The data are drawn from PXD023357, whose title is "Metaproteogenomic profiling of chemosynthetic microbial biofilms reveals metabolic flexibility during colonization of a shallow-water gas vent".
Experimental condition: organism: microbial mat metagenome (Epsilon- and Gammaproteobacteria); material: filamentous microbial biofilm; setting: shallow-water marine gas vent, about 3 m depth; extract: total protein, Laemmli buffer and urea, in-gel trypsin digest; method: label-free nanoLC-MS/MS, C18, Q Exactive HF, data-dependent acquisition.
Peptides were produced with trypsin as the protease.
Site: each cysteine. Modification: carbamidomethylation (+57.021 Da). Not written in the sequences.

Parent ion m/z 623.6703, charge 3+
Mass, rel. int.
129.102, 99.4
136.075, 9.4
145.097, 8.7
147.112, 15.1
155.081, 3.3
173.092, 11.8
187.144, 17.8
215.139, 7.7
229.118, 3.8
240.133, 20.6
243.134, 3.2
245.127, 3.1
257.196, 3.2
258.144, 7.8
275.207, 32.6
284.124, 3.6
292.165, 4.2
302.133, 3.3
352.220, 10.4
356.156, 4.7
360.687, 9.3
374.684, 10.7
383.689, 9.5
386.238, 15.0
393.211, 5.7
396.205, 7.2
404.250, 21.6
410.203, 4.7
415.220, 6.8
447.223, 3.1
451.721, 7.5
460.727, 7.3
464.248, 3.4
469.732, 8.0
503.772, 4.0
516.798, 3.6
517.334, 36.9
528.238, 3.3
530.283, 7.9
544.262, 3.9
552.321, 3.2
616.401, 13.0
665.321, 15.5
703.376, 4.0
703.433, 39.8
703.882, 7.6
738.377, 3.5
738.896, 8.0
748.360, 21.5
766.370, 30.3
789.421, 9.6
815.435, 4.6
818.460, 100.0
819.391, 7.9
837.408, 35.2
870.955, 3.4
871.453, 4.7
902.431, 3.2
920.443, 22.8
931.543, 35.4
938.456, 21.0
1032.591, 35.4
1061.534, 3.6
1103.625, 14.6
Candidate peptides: {"KYTASGGTATLDSVIEKK": 0.99}
Modified residues: none
Elemental formula: C81H137N21O29
Explained intensity: 92%
Bonds covered: 15 of 17
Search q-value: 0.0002
Precursor neutral mass: 1867.989 Da
Residues whose order the peaks leave open: S5-G7
Identified fragments: y1 +K at 147.112 | y2 +K at 275.207 | y3 +E at 404.250 | y4 +I at 517.334 | y5 +V at 616.401 | y6 +S at 703.433 | y6^2 at 352.220 | y7 +D at 818.460 | y8 +L at 931.543 | y9 +T at 1032.591 | y9^2 at 516.798 | y10 +A at 1103.625 | y10^2 at 552.321 | y14^2 at 703.376 | y15^2 +A at 738.896 | y16^2 +T at 789.421 | y17^2 +Y at 870.955 | b2 +KY at 292.165 | b3 +T at 393.211 | b4 +A at 464.248 | b7 +SGG at 665.321 | b8 +T at 766.370 | b8^2 at 383.689 | b9 +A at 837.408 | b10 +T at 938.456 | b10^2 at 469.732 | y1-H2O at 129.102 | y2-H2O at 257.196 | y3-H2O at 386.238 | b4-NH3 at 447.223 | b8-H2O at 748.360 | b8-H2O^2 at 374.684 | b9-H2O at 819.391 | b9-H2O^2 at 410.203 | b10-H2O at 920.443 | b10-H2O^2 at 460.727 | a8 at 738.377 | int. TA-CO at 145.097 | int. TA-H2O at 155.081 | int. TA at 173.092 | int. TL-CO at 187.144 | int. TL at 215.139 | int. LD at 229.118 | int. EK-H2O at 240.133 | int. IE at 243.134 | int. EK at 258.144 | int. DSV-H2O at 284.124 | int. DSV at 302.133 | int. LDSV at 415.220 | immonium Y at 136.075 | y17^2+i at 871.453